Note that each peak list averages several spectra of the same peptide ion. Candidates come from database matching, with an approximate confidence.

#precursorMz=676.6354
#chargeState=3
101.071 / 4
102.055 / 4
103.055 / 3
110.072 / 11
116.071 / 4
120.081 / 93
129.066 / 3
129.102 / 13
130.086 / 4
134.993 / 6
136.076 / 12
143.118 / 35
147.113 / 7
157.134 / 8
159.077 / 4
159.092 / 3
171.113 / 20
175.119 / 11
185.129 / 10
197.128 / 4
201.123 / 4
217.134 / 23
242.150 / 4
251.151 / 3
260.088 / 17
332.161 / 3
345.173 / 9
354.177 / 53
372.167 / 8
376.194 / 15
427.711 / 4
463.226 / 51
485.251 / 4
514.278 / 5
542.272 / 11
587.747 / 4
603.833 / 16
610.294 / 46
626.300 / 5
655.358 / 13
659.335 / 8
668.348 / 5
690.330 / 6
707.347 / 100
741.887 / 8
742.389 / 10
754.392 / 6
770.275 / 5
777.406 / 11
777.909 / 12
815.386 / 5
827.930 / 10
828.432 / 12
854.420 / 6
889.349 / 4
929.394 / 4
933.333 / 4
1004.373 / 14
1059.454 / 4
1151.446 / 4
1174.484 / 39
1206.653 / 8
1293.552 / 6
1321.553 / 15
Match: AVAYHIC[Carbamidomethyl]EDDFPFSGSGR (confidence 99%)
Theoretical neutral mass: 2026.8843 Da | Matched intensity: 69% | Cleavages seen: 12 of 17 | Order taken from the database: A1-V2, Y4-H5, E8-D9, G15-G17
Fragment matches: 175.119 = y1+, 376.194 = y4+, 463.226 = y5+, 610.294 = y6+, 707.347 = y7+, 354.177 = y7++, 854.420 = y8+, 427.711 = y8++, 929.394 = y16++, 171.113 = b2+, 242.150 = b3+, 542.272 = b5+, 655.358 = b6+, 815.386 = b7+, 1059.454 = b9+, 1174.484 = b10+, 587.747 = b10++, 1321.553 = b11+, 345.173 = y7-H2O++, 143.118 = a2+, 514.278 = a5+, 1293.552 = a11+, 251.151 = internal HI, 332.161 = internal PFS, 372.167 = internal AYH, 485.251 = internal AYHI, 102.055 = imm E, 110.072 = imm H, 120.081 = imm F, 136.076 = imm Y

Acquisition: The sample was taken from Escherichia coli. MS/MS fragmentation: HCD.